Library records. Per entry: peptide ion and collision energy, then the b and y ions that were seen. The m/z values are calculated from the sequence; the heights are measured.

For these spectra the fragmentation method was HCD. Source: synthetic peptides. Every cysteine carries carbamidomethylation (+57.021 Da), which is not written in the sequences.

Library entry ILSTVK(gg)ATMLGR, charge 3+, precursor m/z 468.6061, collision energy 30
175.119 12 y1
227.175 34 b2
232.140 23 y2
345.224 33 y3
445.747 30 y7²⁺
464.777 2 b8²⁺
476.265 53 y4
495.282 26 y8²⁺
530.297 7 b9²⁺
545.805 8 y9²⁺
577.313 68 y5
589.322 20 y10²⁺
645.864 7 y11²⁺
648.350 100 y6
890.488 48 y7
989.556 12 y8

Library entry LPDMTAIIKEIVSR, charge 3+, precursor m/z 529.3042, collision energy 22
492.283 57 b9²⁺
688.384 71 y12²⁺
736.911 100 y13²⁺

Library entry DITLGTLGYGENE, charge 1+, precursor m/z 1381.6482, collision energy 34
148.060 4 y1
229.118 33 b2
262.103 71 y2
330.166 100 b3
391.146 10 y3
443.250 34 b4
448.167 22 y4
500.271 39 b5
601.319 47 b6
611.231 30 y5
668.252 37 y6
714.403 8 b7
771.425 22 b8
781.336 27 y7
882.384 4 y8
934.488 4 b9
939.405 6 y9
1052.490 2 y10

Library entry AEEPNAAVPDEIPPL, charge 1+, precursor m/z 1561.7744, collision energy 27
229.155 3 y2
326.207 88 y3
330.130 1 b3
439.292 2 y4
541.225 1 b5
612.262 7 b6
683.299 16 b7
780.414 57 y7
782.368 100 b8
879.482 7 y8
1123.490 11 b11
1232.652 4 y12
1236.574 66 b12
1333.627 3 b13

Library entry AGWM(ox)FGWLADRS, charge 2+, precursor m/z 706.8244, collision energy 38
129.066 4 b2
262.151 73 y2
315.145 73 b3
377.178 23 y3
448.215 59 y4
462.181 29 b4
561.299 63 y5
609.249 2 b5
666.270 2 b6
747.378 35 y6
804.400 100 y7
951.468 99 y8
1098.504 12 y9

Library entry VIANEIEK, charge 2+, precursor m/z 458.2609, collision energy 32
147.113 5 y1
213.160 15 b2
276.155 13 y2
389.239 10 y3
408.727 1 y7²⁺
518.282 5 y4
632.325 12 y5
703.362 100 y6
816.446 20 y7

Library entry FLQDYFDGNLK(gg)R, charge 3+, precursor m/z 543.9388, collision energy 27
175.119 63 y1
261.160 82 b2
322.696 15 y4²⁺
351.206 16 y5²⁺
408.720 22 y6²⁺
417.257 78 y2
482.254 25 y7²⁺
504.245 24 b4
530.341 62 y3
644.384 35 y4
667.309 59 b5
685.328 85 y10²⁺
701.405 82 y5
741.870 28 y11²⁺
816.432 100 y6
963.501 39 y7

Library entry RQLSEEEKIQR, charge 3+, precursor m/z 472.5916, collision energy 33
175.119 27 y1
208.634 2 y3²⁺
243.145 4 b4²⁺
272.682 17 y4²⁺
285.167 21 b2
303.178 43 y2
337.203 9 y5²⁺
398.251 27 b3
401.725 4 y6²⁺
416.262 100 y3
466.246 2 y7²⁺
485.283 27 b4
500.757 1 b8²⁺
509.762 2 y8²⁺
544.357 55 y4
557.299 4 b9²⁺
566.304 2 y9²⁺
614.326 64 b5
621.328 3 b10²⁺
630.333 2 y10²⁺
673.399 34 y5
743.368 57 b6
802.442 19 y6
872.411 35 b7
931.484 5 y7
1000.506 6 b8
1018.516 3 y8

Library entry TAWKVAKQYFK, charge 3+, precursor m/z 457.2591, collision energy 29
147.113 16 y1
173.092 29 b2
293.155 2 y4²⁺
294.181 8 y2
357.203 2 y5²⁺
359.171 3 b3
392.721 2 y6²⁺
442.255 4 y7²⁺
457.266 100 b8²⁺
506.303 25 y8²⁺
538.798 4 b9²⁺
585.303 8 y4
599.343 80 y9²⁺
634.861 31 y10²⁺
657.372 2 b6
713.398 5 y5
784.435 18 y6
883.504 30 y7
1011.599 5 y8

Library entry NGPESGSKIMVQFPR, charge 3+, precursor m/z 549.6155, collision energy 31
175.119 11 y1
272.172 23 y2
274.153 2 y4²⁺
323.687 5 y5²⁺
419.240 49 y3
435.719 2 b9²⁺
501.240 3 b10²⁺
547.299 94 y4
581.824 3 y10²⁺
625.340 7 y11²⁺
646.367 100 y5
689.861 2 y12²⁺
738.387 7 y13²⁺
757.348 17 b8
766.898 3 y14²⁺
777.408 94 y6
870.432 27 b9
890.492 29 y7
1001.472 12 b10
1100.541 4 b11

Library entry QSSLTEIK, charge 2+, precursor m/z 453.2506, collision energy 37
147.113 86 y1
216.098 4 b2
260.197 100 y2
303.130 1 b3
389.239 12 y3
490.287 80 y4
603.371 19 y5
690.403 21 y6
777.435 9 y7